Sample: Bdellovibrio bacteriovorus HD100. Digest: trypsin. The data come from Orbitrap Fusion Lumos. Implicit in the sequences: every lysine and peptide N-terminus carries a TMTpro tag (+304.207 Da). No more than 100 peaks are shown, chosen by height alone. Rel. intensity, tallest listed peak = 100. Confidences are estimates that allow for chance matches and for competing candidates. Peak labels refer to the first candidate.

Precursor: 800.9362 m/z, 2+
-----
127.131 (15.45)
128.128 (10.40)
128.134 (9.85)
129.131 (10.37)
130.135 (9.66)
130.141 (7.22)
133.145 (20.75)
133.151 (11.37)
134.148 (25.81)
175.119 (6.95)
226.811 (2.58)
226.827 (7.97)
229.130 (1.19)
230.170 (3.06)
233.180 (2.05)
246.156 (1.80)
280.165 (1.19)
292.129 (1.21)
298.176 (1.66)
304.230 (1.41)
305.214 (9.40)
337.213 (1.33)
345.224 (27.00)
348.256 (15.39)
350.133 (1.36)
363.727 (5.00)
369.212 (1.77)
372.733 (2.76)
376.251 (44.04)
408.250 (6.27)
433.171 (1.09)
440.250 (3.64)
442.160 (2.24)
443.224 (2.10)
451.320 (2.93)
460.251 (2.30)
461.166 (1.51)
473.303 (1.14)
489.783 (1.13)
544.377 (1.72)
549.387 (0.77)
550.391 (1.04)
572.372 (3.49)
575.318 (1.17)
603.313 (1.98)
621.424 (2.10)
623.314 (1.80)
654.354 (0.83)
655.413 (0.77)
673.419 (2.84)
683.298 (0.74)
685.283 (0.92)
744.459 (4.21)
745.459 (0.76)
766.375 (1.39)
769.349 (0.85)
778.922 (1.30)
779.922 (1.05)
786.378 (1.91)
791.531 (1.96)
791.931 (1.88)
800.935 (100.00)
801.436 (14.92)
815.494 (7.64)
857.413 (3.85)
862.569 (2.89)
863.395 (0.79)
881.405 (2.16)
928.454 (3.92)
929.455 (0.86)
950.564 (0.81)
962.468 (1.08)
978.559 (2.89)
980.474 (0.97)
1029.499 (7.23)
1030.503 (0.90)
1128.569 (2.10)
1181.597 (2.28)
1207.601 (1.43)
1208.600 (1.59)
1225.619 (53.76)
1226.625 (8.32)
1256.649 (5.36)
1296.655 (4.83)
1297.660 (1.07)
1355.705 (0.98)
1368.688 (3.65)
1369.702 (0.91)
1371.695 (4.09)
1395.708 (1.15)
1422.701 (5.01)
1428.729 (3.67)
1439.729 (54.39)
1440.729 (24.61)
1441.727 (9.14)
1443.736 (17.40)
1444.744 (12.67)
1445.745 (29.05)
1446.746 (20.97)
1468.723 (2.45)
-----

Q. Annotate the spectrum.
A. 175.119 is y1 +R, 246.156 is y2 +A, 345.224 is y3 +V, 460.251 is y4 +D, 623.314 is y5 +Y, 786.378 is y6 +Y, 857.413 is y7 +A, 928.454 is y8 +A, 1029.499 is y9 +T, 1128.569 is y10 +V, 1225.619 is y11 +P, 376.251 is b1 +A, 473.303 is b2 +P, 572.372 is b3 +V, 673.419 is b4 +T, 744.459 is b5 +A, 815.494 is b6 +A, 978.559 is b7 +Y, 1256.649 is b9 +YD, 1355.705 is b10 +V, 229.130 is y2-NH3, 443.224 is y4-NH3, 769.349 is y6-NH3, 1207.601 is y11-H2O, 1208.600 is y11-NH3, 655.413 is b4-H2O, 348.256 is a1, 544.377 is a3, 950.564 is a7, 791.931 is prec-H2O^2, 800.935 is prec^2, 280.165 is int PVT-H2O, 298.176 is int PVT, 369.212 is int PVTA, 440.250 is int PVTAA, 442.160 is int YYD, 603.313 is int PVTAAY, 305.214 is tag ion, 127.131 is reporter ion, 128.128 is reporter ion, 128.134 is reporter ion, 129.131 is reporter ion, 130.135 is reporter ion, 130.141 is reporter ion, 133.145 is reporter ion, 133.151 is reporter ion, 134.148 is reporter ion, 745.459 is b5+i, 801.436 is prec^2+i, 929.455 is y8+i, 1030.503 is y9+i, 1226.625 is y11+i

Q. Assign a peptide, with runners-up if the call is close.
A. APVTAAYYDVAR (99%)